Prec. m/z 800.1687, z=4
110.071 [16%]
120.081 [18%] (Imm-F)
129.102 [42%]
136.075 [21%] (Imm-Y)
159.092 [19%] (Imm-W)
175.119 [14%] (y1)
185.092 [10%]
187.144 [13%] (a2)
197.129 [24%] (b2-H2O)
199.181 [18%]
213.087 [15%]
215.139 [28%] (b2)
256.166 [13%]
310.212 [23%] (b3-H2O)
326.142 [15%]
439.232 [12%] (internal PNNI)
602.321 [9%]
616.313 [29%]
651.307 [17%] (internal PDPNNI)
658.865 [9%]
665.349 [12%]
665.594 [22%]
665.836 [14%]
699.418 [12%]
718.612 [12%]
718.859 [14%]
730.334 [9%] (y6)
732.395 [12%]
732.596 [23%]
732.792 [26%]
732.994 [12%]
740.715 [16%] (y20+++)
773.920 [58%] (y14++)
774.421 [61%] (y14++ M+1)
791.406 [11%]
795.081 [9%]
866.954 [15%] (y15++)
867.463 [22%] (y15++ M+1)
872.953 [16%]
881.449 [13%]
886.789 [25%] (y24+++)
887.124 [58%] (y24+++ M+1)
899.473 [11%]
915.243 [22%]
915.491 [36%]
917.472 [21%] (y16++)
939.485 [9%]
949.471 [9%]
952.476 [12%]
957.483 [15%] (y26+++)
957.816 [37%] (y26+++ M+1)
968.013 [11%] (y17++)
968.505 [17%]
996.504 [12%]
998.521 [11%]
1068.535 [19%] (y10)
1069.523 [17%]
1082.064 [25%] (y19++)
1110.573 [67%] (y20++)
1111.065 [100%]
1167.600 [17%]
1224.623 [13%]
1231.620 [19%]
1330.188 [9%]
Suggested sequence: ITIPDPNNIGPMTTWPPRKPGAIYMGGFR
Probability correct: 90%
Modified residues: none; Formula: C146H225N39O38S2; Precursor mass error: +4.5 ppm; Matched intensity: 48%; Cleavages seen: 12 of 28; Protein match: Glycosyl hydrolase family 109 protein 1 (Amuc_0017, B2UL75); Protein positions: 40-68; Protein's organism: Akkermansia muciniphila; Precursor neutral mass: 3196.646 Da

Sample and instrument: The biological material was derived from Akkermansia muciniphila ATCC BAA-835. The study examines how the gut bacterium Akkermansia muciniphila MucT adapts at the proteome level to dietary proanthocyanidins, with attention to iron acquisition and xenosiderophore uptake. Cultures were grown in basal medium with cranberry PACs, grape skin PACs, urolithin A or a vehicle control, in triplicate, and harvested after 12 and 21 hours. The sample: strain: MucT (ATCC BAA-835); material: cells; medium: basal medium; treatment: vehicle control; time: 21 h. Digestion enzyme: trypsin. MS instrument: Orbitrap Exploris 480 | fragmentation: HCD.